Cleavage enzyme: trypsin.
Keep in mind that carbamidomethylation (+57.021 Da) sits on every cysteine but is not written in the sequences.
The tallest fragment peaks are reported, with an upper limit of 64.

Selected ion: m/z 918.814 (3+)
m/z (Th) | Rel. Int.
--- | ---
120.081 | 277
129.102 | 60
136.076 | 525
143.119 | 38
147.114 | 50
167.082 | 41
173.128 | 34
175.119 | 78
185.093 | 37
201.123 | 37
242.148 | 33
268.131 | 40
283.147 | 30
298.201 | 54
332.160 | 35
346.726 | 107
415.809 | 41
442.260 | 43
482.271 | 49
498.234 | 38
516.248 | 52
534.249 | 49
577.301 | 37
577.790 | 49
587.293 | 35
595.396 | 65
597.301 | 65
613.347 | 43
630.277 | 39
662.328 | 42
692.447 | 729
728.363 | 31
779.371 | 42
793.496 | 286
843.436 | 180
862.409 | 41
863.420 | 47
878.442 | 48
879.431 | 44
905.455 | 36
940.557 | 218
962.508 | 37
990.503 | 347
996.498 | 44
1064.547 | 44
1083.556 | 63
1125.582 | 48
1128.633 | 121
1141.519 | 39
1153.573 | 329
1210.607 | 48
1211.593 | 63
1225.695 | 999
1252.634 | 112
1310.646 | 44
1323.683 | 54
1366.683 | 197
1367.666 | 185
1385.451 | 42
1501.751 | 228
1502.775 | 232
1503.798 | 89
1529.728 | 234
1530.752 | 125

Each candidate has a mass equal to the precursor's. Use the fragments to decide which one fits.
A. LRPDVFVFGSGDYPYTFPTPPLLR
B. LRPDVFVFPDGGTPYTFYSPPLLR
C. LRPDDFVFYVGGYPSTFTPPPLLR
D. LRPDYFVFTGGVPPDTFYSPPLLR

The peptide is LRPDDFVFYVGGYPSTFTPPPLLR (C).

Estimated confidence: 0.99
Ion assignments: 120.08: immonium F; 136.08: immonium Y; 167.08: internal PS-H2O; 175.12: y(1); 185.09: internal PS; 298.20: y(5)^2; 346.73: y(6)^2; 482.27: b(4); 595.40: y(5); 597.30: b(5); 613.35: y(11)^2; 692.45: y(6); 793.50: y(7); 843.44: b(7); 940.56: y(8); 962.51: a(8); 990.50: b(8); 1128.63: y(10); 1153.57: b(9); 1225.70: y(11); 1252.63: b(10); 1366.68: b(12); 1501.75: a(13); 1502.78: y(14); 1529.73: b(13)